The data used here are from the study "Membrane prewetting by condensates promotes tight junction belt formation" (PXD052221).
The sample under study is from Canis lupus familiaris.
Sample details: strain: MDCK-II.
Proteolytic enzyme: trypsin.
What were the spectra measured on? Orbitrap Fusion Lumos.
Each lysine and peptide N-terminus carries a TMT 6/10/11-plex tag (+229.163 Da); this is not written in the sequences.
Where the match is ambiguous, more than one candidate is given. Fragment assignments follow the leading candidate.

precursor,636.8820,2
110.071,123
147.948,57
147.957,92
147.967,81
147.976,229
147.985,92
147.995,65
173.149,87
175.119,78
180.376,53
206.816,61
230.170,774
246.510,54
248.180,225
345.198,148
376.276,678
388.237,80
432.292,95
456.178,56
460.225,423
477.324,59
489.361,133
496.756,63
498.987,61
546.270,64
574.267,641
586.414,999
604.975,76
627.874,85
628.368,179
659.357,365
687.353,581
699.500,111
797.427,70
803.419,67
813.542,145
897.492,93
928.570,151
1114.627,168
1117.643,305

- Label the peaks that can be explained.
  - y_1, 376.276
- y_2, 489.361
- y_3, 586.414
- y_4, 699.500
- y_5, 813.542
- y_6, 928.570
- b_1, 345.198
- b_2, 460.225
- b_3, 574.267
- b_4, 687.353
- b_6, 897.492
- a_3, 546.270
- a_4, 659.357
- parent-H2O++, 627.874
- parent-NH3++, 628.368
- intact tag, 230.170

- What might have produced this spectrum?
  DDNLPIK, 99%

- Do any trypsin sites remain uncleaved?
  The peptide contains none.

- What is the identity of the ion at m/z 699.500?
  That peak, m/z 699.500, is y_4: the last 4 residues (LPIK), charge 1+.

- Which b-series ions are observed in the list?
  b1, b2, b3, b4 and b6.

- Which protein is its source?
  CD2-associated protein (CD2AP, A0A8P0N565), residues 79 to 85.